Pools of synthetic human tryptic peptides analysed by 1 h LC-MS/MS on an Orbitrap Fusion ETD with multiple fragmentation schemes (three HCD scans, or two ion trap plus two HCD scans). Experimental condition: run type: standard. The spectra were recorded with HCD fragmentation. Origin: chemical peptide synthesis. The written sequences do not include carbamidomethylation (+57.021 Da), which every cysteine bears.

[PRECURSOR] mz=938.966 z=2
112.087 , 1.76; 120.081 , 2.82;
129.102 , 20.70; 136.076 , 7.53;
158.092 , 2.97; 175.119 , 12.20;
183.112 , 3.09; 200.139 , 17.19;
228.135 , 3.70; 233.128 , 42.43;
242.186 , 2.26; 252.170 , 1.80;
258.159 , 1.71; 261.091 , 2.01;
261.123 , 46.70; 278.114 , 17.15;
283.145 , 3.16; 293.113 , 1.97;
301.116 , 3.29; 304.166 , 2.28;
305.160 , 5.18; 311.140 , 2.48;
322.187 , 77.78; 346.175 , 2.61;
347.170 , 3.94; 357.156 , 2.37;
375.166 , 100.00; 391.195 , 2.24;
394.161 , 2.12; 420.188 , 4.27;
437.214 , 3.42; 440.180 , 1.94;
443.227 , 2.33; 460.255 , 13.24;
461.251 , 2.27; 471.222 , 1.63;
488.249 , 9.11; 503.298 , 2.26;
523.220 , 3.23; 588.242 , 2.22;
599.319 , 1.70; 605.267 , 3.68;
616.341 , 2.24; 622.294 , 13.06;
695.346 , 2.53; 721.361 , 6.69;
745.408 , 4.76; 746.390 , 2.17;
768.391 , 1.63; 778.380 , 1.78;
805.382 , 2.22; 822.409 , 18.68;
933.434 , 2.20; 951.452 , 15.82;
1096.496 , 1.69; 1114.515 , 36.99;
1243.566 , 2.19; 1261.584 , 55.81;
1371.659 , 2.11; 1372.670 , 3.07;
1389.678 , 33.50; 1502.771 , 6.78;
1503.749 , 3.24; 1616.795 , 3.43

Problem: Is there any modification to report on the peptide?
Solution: None.

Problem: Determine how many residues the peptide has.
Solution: Number of residues: 15.

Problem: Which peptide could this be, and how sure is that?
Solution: PYNIKFYETVGQDFR
Assignment confidence: 99%
Competing matches: none

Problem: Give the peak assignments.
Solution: 375.166: b3 | 322.187: y2 | 1261.584: y10 | 261.123: b2 | 233.128: a2 | 1114.515: y9 | 1389.678: y11 | 822.409: y7 | 200.139: internal NI-28 | 278.114: internal YN | 951.452: y8 | 460.255: a4 | 622.294: y5 | 175.119: y1 | 488.249: b4 | 136.076: Y immonium | 1502.771: y12 | 721.361: y6 | 305.160: y2-17 | 745.408: b6-18 | 420.188: y3-17 | 347.170: a3 | 228.135: internal NI | 605.267: y5-17 | 1616.795: y13 | 437.214: y3 | 301.116: internal GQD | 283.145: internal FY-28 | 1372.670: y11-18 13C | 158.092: y1-17 | 120.081: F immonium | 695.346: y11^2 | 311.140: internal FY | 357.156: b3-18 | 242.186: internal IK | 503.298: internal NIKF | 391.195: internal YNI | 616.341: b5 | 805.382: y7-17 | 933.434: y8-18 | 1243.566: y10-18 | 746.390: b6-17 | 394.161: internal YET | 1371.659: y11-18 | 293.113: internal YE | 440.180: internal FYE | 778.380: b13^2 | 112.087: R-17 immonium | 599.319: b5-17 | 1096.496: y9-18 | 471.222: b4-17

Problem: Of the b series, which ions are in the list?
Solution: b2, b3, b4, b5 and b13.

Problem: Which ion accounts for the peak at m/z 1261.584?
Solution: m/z 1261.584 represents y10, namely the last 10 residues (FYETVGQDFR), charge 1+.

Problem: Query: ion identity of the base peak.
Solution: The m/z 375.166 peak is b3, meaning the first 3 residues (PYN), charge 1+.

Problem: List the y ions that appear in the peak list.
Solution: y1, y2, y3, y5, y6, y7, y8, y9, y10, y11, y12 and y13.